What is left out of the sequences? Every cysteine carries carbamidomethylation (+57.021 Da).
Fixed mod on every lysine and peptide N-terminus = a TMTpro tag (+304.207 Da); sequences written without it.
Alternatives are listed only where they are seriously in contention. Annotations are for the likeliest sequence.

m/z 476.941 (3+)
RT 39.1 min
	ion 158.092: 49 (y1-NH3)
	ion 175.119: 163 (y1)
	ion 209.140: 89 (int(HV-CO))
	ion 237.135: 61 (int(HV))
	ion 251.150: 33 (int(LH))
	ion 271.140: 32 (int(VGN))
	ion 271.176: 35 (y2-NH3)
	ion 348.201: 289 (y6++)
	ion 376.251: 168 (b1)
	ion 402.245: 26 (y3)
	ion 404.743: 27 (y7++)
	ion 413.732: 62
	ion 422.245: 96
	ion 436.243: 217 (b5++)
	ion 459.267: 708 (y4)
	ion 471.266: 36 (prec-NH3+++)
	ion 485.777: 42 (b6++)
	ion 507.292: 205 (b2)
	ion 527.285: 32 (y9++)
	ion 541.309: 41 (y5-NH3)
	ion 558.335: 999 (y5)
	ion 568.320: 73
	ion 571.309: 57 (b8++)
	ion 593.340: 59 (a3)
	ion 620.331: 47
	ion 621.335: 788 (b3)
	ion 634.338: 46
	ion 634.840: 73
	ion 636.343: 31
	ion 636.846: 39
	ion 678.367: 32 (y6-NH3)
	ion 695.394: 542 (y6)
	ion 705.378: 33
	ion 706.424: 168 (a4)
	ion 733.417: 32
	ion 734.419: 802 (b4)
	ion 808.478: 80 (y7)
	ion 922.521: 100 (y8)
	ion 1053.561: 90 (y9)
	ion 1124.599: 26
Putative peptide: AMNLHVGNLR - 0.99
Mods: only the fixed ones
Elemental formula: C55[13C]7H106N18[15N]2O16S
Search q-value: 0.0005
From protein: Tyrosine-protein phosphatase non-receptor type 23 (Ptpn23, Q6PB44)
Location: 520-529

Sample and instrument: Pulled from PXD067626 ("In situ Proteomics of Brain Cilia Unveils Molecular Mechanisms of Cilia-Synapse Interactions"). The biological material was derived from Mus musculus. Sample details: extract: streptavidin-enriched biotinylated proteins; fraction: fraction 10. The sample was digested using trypsin. Acquired with HCD fragmentation.